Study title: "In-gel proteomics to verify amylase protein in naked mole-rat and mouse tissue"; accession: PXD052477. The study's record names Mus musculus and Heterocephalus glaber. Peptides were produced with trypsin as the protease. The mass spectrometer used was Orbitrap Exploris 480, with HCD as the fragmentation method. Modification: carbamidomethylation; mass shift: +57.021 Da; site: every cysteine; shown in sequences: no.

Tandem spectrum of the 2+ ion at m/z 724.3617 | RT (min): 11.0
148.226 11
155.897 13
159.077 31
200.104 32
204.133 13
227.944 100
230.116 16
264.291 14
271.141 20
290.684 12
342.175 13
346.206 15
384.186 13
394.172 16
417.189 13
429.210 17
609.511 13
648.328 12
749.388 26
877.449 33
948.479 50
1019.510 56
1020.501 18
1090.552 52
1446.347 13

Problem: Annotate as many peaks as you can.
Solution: y2 204.133, y4 346.206, y7 648.328, y8 749.388, y9 877.449, y10 948.479, y11 1019.510, y12 1090.552, b2 159.077, b3 230.116, b5 429.210, internal-AQ 200.104, internal-AAQ 271.141, internal-AAQA 342.175

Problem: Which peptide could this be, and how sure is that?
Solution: SAAQAAAQTNSTAAGK - confident